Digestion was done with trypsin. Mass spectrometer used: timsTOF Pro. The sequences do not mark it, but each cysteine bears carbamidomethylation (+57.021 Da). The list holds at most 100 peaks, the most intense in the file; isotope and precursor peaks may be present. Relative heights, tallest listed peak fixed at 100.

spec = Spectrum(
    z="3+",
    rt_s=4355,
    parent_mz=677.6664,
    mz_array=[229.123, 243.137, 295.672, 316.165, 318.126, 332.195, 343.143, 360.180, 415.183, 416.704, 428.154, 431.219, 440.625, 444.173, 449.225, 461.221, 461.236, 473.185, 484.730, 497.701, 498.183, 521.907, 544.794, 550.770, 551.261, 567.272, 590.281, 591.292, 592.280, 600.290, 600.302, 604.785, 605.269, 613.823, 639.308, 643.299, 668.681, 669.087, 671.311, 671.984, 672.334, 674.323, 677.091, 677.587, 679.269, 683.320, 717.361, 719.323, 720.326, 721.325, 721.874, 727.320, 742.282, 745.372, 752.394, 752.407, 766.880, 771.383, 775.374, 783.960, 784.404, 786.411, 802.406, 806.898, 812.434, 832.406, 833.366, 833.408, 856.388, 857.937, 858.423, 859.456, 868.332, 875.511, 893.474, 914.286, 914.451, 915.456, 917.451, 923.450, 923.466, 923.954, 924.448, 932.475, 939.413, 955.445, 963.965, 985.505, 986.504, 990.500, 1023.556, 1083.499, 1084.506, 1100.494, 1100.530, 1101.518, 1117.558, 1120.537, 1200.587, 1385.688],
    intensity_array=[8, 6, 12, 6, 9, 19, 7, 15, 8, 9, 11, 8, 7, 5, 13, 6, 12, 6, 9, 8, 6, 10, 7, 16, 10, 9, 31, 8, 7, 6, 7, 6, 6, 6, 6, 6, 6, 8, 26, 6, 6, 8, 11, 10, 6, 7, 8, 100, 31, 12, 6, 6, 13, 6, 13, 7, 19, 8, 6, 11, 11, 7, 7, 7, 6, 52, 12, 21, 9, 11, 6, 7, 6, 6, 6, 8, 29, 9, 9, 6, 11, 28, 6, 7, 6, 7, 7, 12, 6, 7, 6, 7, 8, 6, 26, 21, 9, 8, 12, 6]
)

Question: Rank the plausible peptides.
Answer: NAMLAHLYADVIEEEGAGK
Estimated probability: 99%

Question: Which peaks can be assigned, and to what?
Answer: 719.323 (y7), 832.406 (y8), 720.326 (y7 13C), 590.281 (y6), 914.451 (b8), 1100.530 (b10), 833.408 (y8 13C), 332.195 (y4), 550.770 (b10++), 449.225 (b8-NH3++), 461.236 (y5), 985.505 (b9), 721.325 (y7 13C2), 857.937 (y16++), 416.704 (y8++), 484.730 (b9-NH3++), 1117.558 (y11), 915.456 (b8 13C), 1084.506 (b10-NH3 13C), 591.292 (b11-H2O++), 1083.499 (b10-NH3), 600.302 (b11++), 671.984 (precursor-NH3+++), 1100.494 (y11-NH3), 923.450 (y17++), 986.504 (b9 13C)

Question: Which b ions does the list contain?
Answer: b8, b9, b10 and b11.

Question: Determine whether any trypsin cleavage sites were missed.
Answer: Missed sites: 0.

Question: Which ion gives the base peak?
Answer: m/z 719.323 corresponds to y7, i.e. the last 7 residues (EEEGAGK), charge 1+.